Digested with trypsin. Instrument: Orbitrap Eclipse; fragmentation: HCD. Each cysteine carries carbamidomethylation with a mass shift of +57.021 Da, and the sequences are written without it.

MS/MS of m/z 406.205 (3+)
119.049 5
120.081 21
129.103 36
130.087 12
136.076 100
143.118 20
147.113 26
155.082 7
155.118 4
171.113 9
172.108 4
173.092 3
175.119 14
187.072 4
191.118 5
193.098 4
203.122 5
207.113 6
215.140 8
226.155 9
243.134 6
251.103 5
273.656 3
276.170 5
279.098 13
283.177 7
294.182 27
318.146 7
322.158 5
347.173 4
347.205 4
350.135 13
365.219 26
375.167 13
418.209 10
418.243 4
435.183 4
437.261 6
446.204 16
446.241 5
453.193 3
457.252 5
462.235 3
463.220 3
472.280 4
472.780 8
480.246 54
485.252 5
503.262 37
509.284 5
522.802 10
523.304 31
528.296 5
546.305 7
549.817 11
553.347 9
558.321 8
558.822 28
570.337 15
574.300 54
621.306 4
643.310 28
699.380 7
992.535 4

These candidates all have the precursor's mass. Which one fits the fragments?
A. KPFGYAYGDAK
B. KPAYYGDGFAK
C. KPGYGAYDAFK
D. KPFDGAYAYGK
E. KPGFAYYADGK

KPGYGAYDAFK, listed as C. Matched b and y ions stand at 2 for A, 3 for B, 11 for C, 2 for D and 3 for E.

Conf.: confident, 99%
Ions assigned:
120.081 imm. F
129.103 y1-H2O
130.087 y1-NH3
136.076 imm. Y
147.113 y1
155.082 PG internal
187.072 DA internal
226.155 b2
251.103 YD-CO internal
276.170 y2-H2O
279.098 YD internal
283.177 b3
294.182 y2
318.146 PGY internal
322.158 y5²⁺
350.135 AYD internal
365.219 y3
375.167 PGYG internal
418.243 a4
446.204 PGYGA internal
446.241 b4
462.235 y4-H2O
463.220 y4-NH3
480.246 y4
485.252 b5-H2O
503.262 b5
546.305 a6
574.300 b6
643.310 y5